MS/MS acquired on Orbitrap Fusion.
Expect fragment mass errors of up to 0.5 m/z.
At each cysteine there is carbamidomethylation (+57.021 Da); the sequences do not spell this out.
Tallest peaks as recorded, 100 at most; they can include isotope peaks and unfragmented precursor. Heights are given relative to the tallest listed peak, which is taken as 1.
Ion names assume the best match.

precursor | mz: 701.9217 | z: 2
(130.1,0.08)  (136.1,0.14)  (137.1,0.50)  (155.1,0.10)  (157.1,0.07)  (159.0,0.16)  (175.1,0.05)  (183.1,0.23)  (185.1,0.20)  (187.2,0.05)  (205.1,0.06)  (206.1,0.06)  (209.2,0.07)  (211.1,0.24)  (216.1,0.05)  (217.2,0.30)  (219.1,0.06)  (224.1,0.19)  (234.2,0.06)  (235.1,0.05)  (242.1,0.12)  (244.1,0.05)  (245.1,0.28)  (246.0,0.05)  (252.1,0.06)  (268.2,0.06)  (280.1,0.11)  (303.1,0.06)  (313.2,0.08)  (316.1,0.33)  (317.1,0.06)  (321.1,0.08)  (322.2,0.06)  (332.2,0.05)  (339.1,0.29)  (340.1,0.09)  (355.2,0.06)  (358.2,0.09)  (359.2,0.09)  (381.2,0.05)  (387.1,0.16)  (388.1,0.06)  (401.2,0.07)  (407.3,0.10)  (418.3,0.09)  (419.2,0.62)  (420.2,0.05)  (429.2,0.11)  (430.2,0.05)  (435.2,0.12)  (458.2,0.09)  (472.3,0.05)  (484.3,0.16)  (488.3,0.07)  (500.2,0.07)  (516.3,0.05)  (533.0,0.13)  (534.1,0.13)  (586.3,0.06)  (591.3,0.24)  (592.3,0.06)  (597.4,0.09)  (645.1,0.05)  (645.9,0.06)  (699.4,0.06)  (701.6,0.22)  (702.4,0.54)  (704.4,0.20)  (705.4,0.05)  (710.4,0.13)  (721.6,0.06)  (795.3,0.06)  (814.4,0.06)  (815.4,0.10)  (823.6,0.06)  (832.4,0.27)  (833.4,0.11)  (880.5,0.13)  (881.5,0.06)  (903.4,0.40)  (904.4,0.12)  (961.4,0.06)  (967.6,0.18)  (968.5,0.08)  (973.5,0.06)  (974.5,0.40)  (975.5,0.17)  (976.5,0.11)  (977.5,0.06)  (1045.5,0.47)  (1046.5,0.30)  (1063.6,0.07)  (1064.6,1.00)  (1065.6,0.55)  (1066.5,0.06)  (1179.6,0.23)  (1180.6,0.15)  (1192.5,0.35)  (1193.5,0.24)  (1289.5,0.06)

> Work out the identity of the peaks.
185.1 (y1+); 224.1 (b2+); 280.1 (y2-H2O+); 321.1 (b3-H2O+); 339.1 (b3+); 418.3 (b4-H2O+); 419.2 (b4-NH3+); 420.2 (b4-NH3+ iso1); 484.3 (y4+); 533.0 (y10++); 597.4 (y5+); 710.4 (y6+); 823.6 (y7+); 880.5 (y8+); 881.5 (y8+ iso1); 967.6 (y9+); 968.5 (y9+ iso1); 1064.6 (y10+); 1065.6 (y10+ iso1); 1179.6 (y11+); 1180.6 (y11+ iso1)

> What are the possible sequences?
- SK(+8)DPSGLLISVIR(+10) [confident]

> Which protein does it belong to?
Exocyst complex component 4 (EXOC4, Q96A65), residues 17 to 29.

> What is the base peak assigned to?
m/z 1064.6 = y10+; the last 10 residues (PSGLLISVIR), charge 1+.

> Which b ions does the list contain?
b2 and b3.